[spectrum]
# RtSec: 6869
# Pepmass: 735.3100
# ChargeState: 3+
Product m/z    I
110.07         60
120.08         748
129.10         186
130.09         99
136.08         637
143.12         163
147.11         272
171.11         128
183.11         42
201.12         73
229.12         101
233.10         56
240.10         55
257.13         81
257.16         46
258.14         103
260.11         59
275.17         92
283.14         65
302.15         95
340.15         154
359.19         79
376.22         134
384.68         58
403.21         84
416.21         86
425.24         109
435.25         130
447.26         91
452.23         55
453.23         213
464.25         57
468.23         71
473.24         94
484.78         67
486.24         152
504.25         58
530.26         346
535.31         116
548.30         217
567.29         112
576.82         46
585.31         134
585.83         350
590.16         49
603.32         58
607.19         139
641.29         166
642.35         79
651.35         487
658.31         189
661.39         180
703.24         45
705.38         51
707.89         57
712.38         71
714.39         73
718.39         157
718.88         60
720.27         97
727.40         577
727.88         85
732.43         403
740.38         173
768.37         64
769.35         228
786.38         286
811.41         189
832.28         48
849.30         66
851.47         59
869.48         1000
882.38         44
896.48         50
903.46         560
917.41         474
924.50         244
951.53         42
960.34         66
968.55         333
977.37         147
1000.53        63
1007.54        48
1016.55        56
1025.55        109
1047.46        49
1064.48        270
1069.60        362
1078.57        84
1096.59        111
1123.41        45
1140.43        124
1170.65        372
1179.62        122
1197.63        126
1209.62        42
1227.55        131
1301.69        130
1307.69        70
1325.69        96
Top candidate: IDC(mmts)DNLEQYFMQQGGGPDK
Reliability: secure, 99%
Other contenders: none
PTMs: methylthio (MMTS) blocking on C3
Chemical formula: C92H138N24O33S3
Share of listed intensity explained: 35%
Cleavages seen: 14 of 18
From protein: ATP-dependent RNA helicase DDX1 (Ddx1, Q641Y8)
Protein's organism: Rattus norvegicus
Measured neutral mass: 2202.908 Da
Order not fixed by the main ion series: I1-D2, C3-N5, P17-D18
Peak identities:
* 120.08 = imm F
* 136.08 = imm Y
* 917.41 = y9
* 530.26 = y6
* 786.38 = y8
* 147.11 = y1
* 1064.48 = y10
* 769.35 = y8-NH3
* 658.31 = y7
* 129.10 = y1-H2O
* 641.29 = y7-NH3
* 977.37 = b8
* 607.19 = b5
* 1227.55 = y11
* 1140.43 = b9
* 229.12 = b2
* 130.09 = y1-NH3
* 720.27 = b6
* 473.24 = y5
* 416.21 = y4
* 359.19 = y3
* 201.12 = a2
* 960.34 = b8-NH3
* 849.30 = b7
* 768.37 = y8-H2O
* 384.68 = y8-H2O 2+
* 1047.46 = y10-NH3
* 590.16 = b5-NH3
* 832.28 = b7-NH3
* 703.24 = b6-NH3
* 1123.41 = b9-NH3

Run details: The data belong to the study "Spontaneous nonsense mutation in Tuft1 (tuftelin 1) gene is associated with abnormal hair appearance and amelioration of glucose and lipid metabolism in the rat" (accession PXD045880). organism=Rattus norvegicus. Recorded for this sample: strain: BXH6 recombinant inbred; material: liver; genotype: Tuft1 nonsense mutant. Cleavage enzyme: trypsin. The instrument in this experiment was Orbitrap Exploris 480; ions were fragmented by HCD.